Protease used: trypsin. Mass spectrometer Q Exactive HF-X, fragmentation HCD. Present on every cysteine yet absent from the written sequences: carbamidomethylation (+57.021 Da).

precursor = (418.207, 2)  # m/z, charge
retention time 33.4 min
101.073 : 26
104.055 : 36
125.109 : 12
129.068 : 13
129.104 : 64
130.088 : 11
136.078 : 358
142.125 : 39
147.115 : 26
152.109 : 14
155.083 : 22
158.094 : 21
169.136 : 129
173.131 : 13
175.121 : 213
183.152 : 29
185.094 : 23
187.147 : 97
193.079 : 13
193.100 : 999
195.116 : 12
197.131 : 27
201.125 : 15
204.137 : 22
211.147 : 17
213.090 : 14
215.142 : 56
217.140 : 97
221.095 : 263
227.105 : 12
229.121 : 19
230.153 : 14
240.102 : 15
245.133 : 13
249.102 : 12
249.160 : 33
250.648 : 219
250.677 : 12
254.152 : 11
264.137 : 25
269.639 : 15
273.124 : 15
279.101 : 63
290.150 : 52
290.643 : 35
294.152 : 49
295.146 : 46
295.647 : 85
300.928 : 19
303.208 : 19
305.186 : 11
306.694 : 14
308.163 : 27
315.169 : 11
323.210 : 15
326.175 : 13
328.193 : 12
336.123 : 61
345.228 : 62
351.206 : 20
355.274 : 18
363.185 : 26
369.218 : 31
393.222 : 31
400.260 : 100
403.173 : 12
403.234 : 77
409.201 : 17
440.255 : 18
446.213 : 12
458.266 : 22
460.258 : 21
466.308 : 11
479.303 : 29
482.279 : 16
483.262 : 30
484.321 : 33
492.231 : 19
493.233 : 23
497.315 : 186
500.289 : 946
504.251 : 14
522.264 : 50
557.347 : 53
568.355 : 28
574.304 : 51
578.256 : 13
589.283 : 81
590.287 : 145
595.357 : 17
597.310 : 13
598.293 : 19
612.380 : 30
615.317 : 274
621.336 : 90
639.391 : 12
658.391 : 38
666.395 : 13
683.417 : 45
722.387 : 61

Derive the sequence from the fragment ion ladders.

Precursor m/z 418.207, charge 2+, neutral mass 834.399 Da.

y ladder, read from the C-terminal end, beginning with water plus a proton (19.018):
y1 175.121: +156.103 = R
y2 290.150: +115.029 = D
y3 403.234: +113.084 = L/I
y4 500.289: +97.055 = P
y5 615.317: +115.028 = D
Mass difference, last y ion to MH+: 220.09 = a gap that fits G + Y (order open)

b series, N-terminal end first, starting from the mass of a proton (1.007):
b2 221.095: +220.088 = a gap that fits G + Y (order open)
b3 336.123: +115.028 = D

From these steps alone: {220.088}DPLDR. L is written for L/I.

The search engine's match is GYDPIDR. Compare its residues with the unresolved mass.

Gap 220.088 -> GY (220.085)
The whole peptide comes to 834.387 Da, against 834.399 measured.

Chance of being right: 98%
Peak identities: y1 +R at 175.121; y2 +D at 290.150; y3 +I at 403.234; y4 +P at 500.289; y4²⁺ at 250.648; y5 +D at 615.317; y5²⁺ at 308.163; b2 +GY at 221.095; b3 +D at 336.123; y1-NH3 at 158.094; y2-NH3 at 273.124; y4-H2O at 482.279; y4-NH3 at 483.262; y5-H2O at 597.310; y5-NH3 at 598.293; a2 at 193.100; precursor-H2O²⁺ at 409.201; int. PI-CO at 183.152; int. DP-CO at 185.094; int. ID-CO at 201.125; int. PI at 211.147; int. DP at 213.090; int. ID at 229.121; int. YD at 279.101; int. DPI at 326.175; imm. Y at 136.078
Probably co-isolated: KLIEQAAPPGVK (3+), giving y1 at 147.115; y3 at 303.208; b3 at 355.274; y4 at 400.260; b4 at 484.321; y5 at 497.315; y6 at 568.355; b5 at 612.380; y7 at 639.391; b6 at 683.417